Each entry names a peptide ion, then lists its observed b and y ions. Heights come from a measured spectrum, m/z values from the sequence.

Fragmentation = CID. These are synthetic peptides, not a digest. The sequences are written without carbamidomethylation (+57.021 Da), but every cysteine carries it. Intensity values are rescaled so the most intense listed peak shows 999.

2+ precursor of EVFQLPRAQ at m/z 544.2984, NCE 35
229.118 [40] = b2
356.709 [30] = y6 2+
374.215 [30] = y3
376.187 [20] = b3
430.243 [270] = y7 2+
471.267 [999] = y4
504.245 [50] = b4
584.352 [300] = y5
617.329 [190] = b5
712.410 [90] = y6
859.478 [90] = y7

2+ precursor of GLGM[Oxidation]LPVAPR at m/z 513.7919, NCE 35
175.119 [20] = y1
228.134 [20] = b3
272.172 [380] = y2
343.209 [150] = y3
375.170 [130] = b4
400.228 [40] = y7 2+
428.739 [200] = y8 2+
442.277 [30] = y4
485.281 [20] = y9 2+
488.254 [609] = b5
539.330 [999] = y5
585.307 [40] = b6
652.414 [220] = y6
684.375 [130] = b7
755.412 [360] = b8
799.449 [20] = y7
856.471 [80] = y8

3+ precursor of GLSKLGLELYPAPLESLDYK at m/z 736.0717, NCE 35
310.176 [60] = y2
386.240 [50] = b4
425.203 [20] = y3
456.282 [70] = b9 2+
482.753 [290] = y8 2+
499.324 [40] = b5
537.813 [270] = b10 2+
538.287 [250] = y4
556.345 [10] = b6
566.798 [919] = y10 2+
586.340 [80] = b11 2+
621.858 [180] = b12 2+
625.319 [20] = y5
648.330 [230] = y11 2+
669.429 [40] = b7
670.385 [30] = b13 2+
704.872 [20] = y12 2+
726.927 [40] = b14 2+
754.362 [30] = y6
769.393 [10] = y13 2+
791.448 [30] = b15 2+
798.472 [80] = b8
854.446 [10] = y15 2+
867.446 [20] = y7
891.506 [30] = b17 2+
911.556 [420] = b9
949.019 [30] = b18 2+
964.499 [440] = y8
1018.551 [40] = y18 2+
1030.551 [20] = b19 2+
1035.536 [60] = y9
1074.619 [659] = b10
1075.093 [350] = y19 2+
1132.589 [999] = y10
1242.709 [70] = b12
1295.652 [20] = y11

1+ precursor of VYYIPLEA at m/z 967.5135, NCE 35
426.202 [100] = b3
429.234 [999] = y4
539.286 [120] = b4
542.318 [70] = y5
636.339 [50] = b5
705.382 [70] = y6
749.423 [100] = b6
868.445 [30] = y7
878.466 [529] = b7

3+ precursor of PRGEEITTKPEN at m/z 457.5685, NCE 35
285.138 [192] = b5 2+
294.653 [77] = y5 2+
341.680 [999] = b6 2+
345.177 [730] = y6 2+
359.156 [115] = y3
392.203 [577] = b7 2+
401.719 [192] = y7 2+
440.225 [615] = b4
442.727 [461] = b8 2+
487.251 [269] = y4
506.775 [154] = b9 2+
555.301 [77] = b10 2+
559.272 [115] = y10 2+
569.268 [615] = b5
588.299 [845] = y5
619.822 [692] = b11 2+
637.323 [77] = y11 2+
682.352 [500] = b6
689.346 [960] = y6

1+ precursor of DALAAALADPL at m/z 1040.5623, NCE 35
371.193 [10] = b4
442.230 [60] = b5
513.267 [160] = b6
528.303 [10] = y5
599.340 [20] = y6
626.351 [350] = b7
670.377 [10] = y7
697.388 [509] = b8
741.414 [50] = y8
812.415 [999] = b9
909.468 [30] = b10

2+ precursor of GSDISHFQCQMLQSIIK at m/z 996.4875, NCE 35
373.172 [90] = b4
460.204 [250] = b5
516.714 [20] = b9 2+
560.796 [30] = y9 2+
580.743 [70] = b10 2+
588.372 [170] = y5
597.263 [210] = b6
624.826 [20] = y10 2+
646.263 [70] = b11 2+
698.360 [60] = y11 2+
701.456 [240] = y6
702.805 [120] = b12 2+
744.331 [460] = b7
766.835 [939] = b13 2+
810.405 [500] = y13 2+
832.496 [200] = y7
866.893 [719] = b15 2+
872.390 [350] = b8
923.435 [80] = b16 2+
924.461 [180] = y15 2+
960.555 [190] = y8
967.977 [40] = y16 2+
1032.420 [170] = b9
1120.585 [659] = y9
1160.479 [260] = b10
1248.644 [819] = y10
1291.519 [300] = b11
1395.712 [999] = y11
1404.604 [400] = b12
1532.771 [500] = y12
1619.694 [240] = b14
1732.778 [130] = b15
1845.862 [60] = b16

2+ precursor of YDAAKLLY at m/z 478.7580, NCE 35
182.081 [410] = y1
279.098 [939] = b2
295.165 [80] = y2
350.135 [140] = b3
388.221 [70] = b7 2+
408.249 [20] = y3
421.172 [70] = b4
536.344 [130] = y4
549.267 [30] = b5
607.381 [230] = y5
662.351 [70] = b6
678.419 [999] = y6
775.435 [759] = b7
793.445 [130] = y7

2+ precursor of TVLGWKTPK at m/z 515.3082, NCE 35
201.123 [230] = b2
244.166 [110] = y2
314.207 [40] = b3
345.213 [140] = y3
358.708 [30] = y6 2+
371.229 [20] = b4
393.729 [20] = b7 2+
415.250 [999] = y7 2+
464.784 [60] = y8 2+
473.308 [70] = y4
557.308 [50] = b5
659.388 [90] = y5
685.403 [50] = b6
716.409 [400] = y6
786.451 [120] = b7
829.493 [619] = y7
883.504 [40] = b8

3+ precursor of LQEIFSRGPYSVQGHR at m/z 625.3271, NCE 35
242.150 [70] = b2
369.199 [20] = y3
371.193 [60] = b3
472.241 [20] = y8 2+
484.277 [20] = b4
497.258 [40] = y4
500.752 [10] = y9 2+
578.802 [30] = y10 2+
596.326 [60] = y5
683.358 [20] = y6
695.852 [250] = y12 2+
752.394 [250] = y13 2+
753.391 [40] = b13 2+
816.916 [999] = y14 2+
850.431 [20] = b15 2+
874.478 [10] = b7
880.945 [40] = y15 2+
1000.496 [10] = y9

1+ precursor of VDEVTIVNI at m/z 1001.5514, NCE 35
344.145 [73] = b3
443.214 [73] = b4
458.297 [29] = y4
544.261 [73] = b5
559.345 [118] = y5
657.345 [749] = b6
658.413 [73] = y6
756.414 [999] = b7
787.456 [29] = y7
870.457 [852] = b8
902.483 [162] = y8